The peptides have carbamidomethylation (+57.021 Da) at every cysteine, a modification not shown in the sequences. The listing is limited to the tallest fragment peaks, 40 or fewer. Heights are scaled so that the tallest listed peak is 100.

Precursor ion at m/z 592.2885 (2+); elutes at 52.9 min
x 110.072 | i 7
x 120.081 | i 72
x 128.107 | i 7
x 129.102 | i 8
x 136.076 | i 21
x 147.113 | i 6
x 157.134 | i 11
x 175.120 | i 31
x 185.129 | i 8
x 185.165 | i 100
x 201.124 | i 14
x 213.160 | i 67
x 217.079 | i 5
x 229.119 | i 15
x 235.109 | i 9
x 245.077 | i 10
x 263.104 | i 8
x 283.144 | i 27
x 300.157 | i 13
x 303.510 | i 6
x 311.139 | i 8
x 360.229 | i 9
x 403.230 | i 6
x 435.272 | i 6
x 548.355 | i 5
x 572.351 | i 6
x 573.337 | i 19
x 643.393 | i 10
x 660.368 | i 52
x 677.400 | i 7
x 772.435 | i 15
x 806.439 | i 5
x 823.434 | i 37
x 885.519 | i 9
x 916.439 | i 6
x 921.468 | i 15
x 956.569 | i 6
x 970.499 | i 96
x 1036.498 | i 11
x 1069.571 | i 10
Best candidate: FDDEEIFLR (99%)
PTMs: none | Elemental formula: C54H78N12O18 | Calculated monoisotopic mass: 1182.5557 Da | Precursor mass error: +5.7 ppm | Intensity explained: 28% | Precursor neutral mass: 1182.562 Da
Fragment matches:
y1 +R 175.120
y3 +FL 435.272
y4 +I 548.355
y5 +E 677.400
y6 +E 806.439
y7 +D 921.468
y8 +D 1036.498
b2 +FD 263.104
y5-NH3 660.368
a2 235.109
imm F 120.081

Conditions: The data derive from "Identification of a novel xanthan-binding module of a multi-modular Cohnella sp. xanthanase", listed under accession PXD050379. This sample is of Cohnella sp. origin. Sample conditions: strain: 56 VKM B-36720; genome: JAZDQE000000000; material: culture supernatant (secretome); extract: in-gel tryptic digest. Proteins were cut into peptides with trypsin. These are HCD spectra acquired on Q Exactive HF.